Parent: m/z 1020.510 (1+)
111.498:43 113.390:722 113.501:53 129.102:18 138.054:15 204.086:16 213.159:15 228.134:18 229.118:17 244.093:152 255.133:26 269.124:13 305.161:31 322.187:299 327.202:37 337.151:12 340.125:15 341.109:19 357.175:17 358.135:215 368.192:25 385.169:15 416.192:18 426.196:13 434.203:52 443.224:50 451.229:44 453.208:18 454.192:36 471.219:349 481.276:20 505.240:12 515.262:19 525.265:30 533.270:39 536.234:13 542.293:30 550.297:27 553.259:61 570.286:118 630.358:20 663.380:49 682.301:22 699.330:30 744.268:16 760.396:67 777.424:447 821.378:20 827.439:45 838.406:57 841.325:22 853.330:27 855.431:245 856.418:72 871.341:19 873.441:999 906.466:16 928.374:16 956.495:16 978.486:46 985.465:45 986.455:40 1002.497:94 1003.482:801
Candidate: NENLVERF
Estimated confidence: confident
Modifications: none
Formula: C44H69N13O15
Calculated mass: 1019.5036 Da
Intensity explained: 57%
Precursor neutral mass: 1019.503 Da
Order not fixed by the main ion series: none
Peak annotations:
precursor-NH3+: 1003.48
y6+: 777.42
b4+: 471.22
y2+: 322.19
b7+: 855.43
b3+: 358.14
b2+: 244.09
b5+: 570.29
precursor-H2O+: 1002.50
y6-NH3+: 760.40
b5-NH3+: 553.26
b7-NH3+: 838.41
a4+: 443.22
y5+: 663.38
a7+: 827.44
y3+: 451.23
y4-NH3+: 533.27
internal-NLV: 327.20
b4-NH3+: 454.19
a5+: 542.29
b6+: 699.33
y4+: 550.30
b6-NH3+: 682.30
internal-NL: 228.13
b4-H2O+: 453.21
internal-VE: 229.12
internal-ENL: 357.18
y7+: 906.47
internal-LV: 213.16

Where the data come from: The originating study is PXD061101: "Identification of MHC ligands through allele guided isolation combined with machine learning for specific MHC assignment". The specimen is from Homo sapiens. The sample: strain: LP-1; material: cell line MHC class I immunopeptides; extract: 50% acetonitrile C18 elution. The peptides were measured without protease digestion. The mass spectrometer used was Q Exactive, with HCD as the fragmentation method.